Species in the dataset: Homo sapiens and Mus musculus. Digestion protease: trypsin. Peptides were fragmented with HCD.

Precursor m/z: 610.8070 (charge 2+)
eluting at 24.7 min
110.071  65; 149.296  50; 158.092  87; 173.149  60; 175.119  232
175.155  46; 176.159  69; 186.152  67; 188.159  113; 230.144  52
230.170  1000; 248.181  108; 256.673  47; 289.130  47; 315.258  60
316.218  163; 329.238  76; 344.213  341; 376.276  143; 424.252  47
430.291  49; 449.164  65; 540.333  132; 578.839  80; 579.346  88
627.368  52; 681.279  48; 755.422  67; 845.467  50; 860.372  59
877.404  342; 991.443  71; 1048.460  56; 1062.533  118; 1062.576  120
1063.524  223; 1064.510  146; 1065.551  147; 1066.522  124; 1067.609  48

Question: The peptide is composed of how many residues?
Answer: 8 residues.

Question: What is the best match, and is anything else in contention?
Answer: [TMT6plex]-NPVSQC[Carbamidomethyl]MR
Match probability: 99%
Also possible: none

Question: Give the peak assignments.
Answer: 230.170 tag ion | 877.404 y7 | 344.213 b1 | 175.119 y1 | 316.218 a1 | 540.333 b3 | 158.092 y1-NH3 | 755.422 b5 | 449.164 y3-NH3 | 860.372 y7-NH3 | 627.368 b4 | 681.279 y5 | 289.130 y2-NH3

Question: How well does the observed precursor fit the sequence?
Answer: Referenced to the computed m/z of 610.8075, the error is -0.8 ppm.

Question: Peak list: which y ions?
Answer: y1, y5 and y7.

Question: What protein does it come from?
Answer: TAR DNA-binding protein 43 (TARDBP, Q13148, Homo sapiens), residues 45 to 52 (other genes whose proteins hold it: 1).

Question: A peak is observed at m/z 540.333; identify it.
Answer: At m/z 540.333 the ion is b3, which denotes the first 3 residues (NPV), charge 1+.